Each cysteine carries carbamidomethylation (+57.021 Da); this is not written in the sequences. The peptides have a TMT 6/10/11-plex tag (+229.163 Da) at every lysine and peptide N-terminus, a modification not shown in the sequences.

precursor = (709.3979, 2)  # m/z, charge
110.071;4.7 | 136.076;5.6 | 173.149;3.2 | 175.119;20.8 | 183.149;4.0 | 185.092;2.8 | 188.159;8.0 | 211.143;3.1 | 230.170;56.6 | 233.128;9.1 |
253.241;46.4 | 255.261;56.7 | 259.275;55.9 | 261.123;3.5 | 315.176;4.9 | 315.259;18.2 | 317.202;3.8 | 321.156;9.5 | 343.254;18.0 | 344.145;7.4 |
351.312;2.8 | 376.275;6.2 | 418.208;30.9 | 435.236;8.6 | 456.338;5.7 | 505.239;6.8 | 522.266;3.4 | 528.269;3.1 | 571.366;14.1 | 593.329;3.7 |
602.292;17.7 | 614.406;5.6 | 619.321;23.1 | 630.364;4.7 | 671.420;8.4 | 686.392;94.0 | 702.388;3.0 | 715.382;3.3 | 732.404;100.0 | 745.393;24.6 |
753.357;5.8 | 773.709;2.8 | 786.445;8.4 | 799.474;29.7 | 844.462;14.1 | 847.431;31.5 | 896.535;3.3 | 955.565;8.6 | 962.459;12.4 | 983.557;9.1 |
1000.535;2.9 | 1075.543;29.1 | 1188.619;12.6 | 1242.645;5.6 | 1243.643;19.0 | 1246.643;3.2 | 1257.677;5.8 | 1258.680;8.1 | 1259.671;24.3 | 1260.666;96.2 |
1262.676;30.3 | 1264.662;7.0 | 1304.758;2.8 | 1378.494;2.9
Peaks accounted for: 175.119 y1+ +R, 435.236 y3+ +PY, 522.266 y4+ +S, 619.321 y5+ +P, 732.404 y6+ +I, 847.431 y7+ +D, 962.459 y8+ +D, 1075.543 y9+ +I, 343.254 b1+ +I, 456.338 b2+ +I, 571.366 b3+ +D, 686.392 b4+ +D, 799.474 b5+ +I, 896.535 b6+ +P, 983.557 b7+ +S, 321.156 y2-NH3+, 418.208 y3-NH3+, 505.239 y4-NH3+, 602.292 y5-NH3+, 715.382 y6-NH3+, 315.259 a1+, 955.565 a7+, 183.149 internal IP-CO, 185.092 internal PS, 211.143 internal IP, 233.128 internal PY-CO, 261.123 internal PY, 344.145 internal IDD, 136.076 Imm-Y, 230.170 whole tag
Match: IIDDIPSPYR
Confidence: confident
Other contenders: none close
Formula: C62[13C]4H105N14[15N]O19 | Monoisotopic mass: 1416.7816 Da | Precursor error: -0.2 ppm | Backbone bonds with an ion: 8 of 9 | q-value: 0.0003 | Species: Mytilus galloprovincialis | Measured neutral mass: 1416.781 Da | Order not fixed by the main ion series: P8-Y9

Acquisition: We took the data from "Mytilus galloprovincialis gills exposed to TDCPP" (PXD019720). Sample species: Mytilus galloprovincialis. Experimental condition: run type: fraction series; material: gills; mixed conditions: control, solvent control (acetone) and TDCPP 10 µg/L at 7 and 28 days; extract: high pH reversed-phase peptide fraction; fraction: fraction 4. Proteins were proteolysed with trypsin. Acquisition was done on LTQ Orbitrap Elite.